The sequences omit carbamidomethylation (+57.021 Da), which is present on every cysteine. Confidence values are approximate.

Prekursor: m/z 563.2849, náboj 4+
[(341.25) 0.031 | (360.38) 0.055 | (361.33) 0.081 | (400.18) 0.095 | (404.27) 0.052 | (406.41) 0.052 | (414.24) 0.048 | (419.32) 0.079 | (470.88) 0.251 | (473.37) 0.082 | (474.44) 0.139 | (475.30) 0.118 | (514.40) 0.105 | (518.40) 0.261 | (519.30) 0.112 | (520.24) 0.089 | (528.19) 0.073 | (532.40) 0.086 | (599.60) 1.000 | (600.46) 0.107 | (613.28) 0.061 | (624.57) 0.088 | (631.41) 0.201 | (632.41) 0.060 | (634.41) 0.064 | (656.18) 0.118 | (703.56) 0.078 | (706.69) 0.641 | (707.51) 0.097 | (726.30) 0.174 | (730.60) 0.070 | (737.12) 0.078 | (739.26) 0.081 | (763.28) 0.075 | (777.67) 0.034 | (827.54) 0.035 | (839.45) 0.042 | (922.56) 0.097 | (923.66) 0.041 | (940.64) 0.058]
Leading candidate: RSS(ph)SDLITLPATTPPCPTKK
Assignment confidence: very low, 30%
Close rivals: RS(ph)SSDLITLPATTPPCPTKK, very low, 30%; RSSS(ph)DLITLPATTPPCPTKK, very low, 25%
Too few site-determining ions to place the modification firmly.
Protein's organism: Homo sapiens; Neutral mass: 2249.110 Da
Ion assignments (top candidate): 400.18 b(4)-H3PO4 or y(11)+++, 414.24 y(7)++, 470.88 b(8)++, 473.37 y(4), 599.60 y(11)++, 613.28 b(5), 656.18 y(12)++, 706.69 y(13)++, 726.30 b(6), 827.54 y(7), 839.45 b(7)

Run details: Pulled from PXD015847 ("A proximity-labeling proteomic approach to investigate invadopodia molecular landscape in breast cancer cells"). The sample material stems from Homo sapiens. Recorded for this sample: strain: MDA-MB-231; material: cells; extract: avidin pulldown of biotinylated proteins. Proteins were subjected to digestion with trypsin. MS instrument: LTQ Orbitrap Velos. Fragments were measured at unit resolution, so match them within 0.5 m/z.